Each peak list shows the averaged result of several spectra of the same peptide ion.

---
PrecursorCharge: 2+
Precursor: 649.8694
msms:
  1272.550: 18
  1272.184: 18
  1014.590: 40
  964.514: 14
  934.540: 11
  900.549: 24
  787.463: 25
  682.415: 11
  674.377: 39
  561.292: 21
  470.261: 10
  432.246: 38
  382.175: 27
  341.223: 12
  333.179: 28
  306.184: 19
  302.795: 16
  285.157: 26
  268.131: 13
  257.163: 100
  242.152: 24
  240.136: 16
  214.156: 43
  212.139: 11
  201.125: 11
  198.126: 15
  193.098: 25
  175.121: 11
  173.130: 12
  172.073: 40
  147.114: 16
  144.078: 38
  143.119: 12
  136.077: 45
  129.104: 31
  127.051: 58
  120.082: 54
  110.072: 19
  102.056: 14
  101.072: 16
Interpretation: [Carbamidomethyl]-NLNLLLEVGEK (confident)
Calculated monoisotopic mass: 1297.7242 Da | Bond coverage: 9 of 10 | Protein's organism: Escherichia coli | Residues the ladder does not order: G9-E10
Peak identities: 102.056: immonium E, 129.104: y1-18, 144.078: a1, 147.114: y1, 172.073: b1, 257.163: a2, 268.131: b2-17, 285.157: b2, 333.179: y3, 341.223: int. LNL, 382.175: b3-17, 432.246: y4, 561.292: y5, 674.377: y6, 787.463: y7, 900.549: y8, 1014.590: y9

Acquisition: Species sampled: Escherichia coli. Peptides were fragmented with HCD.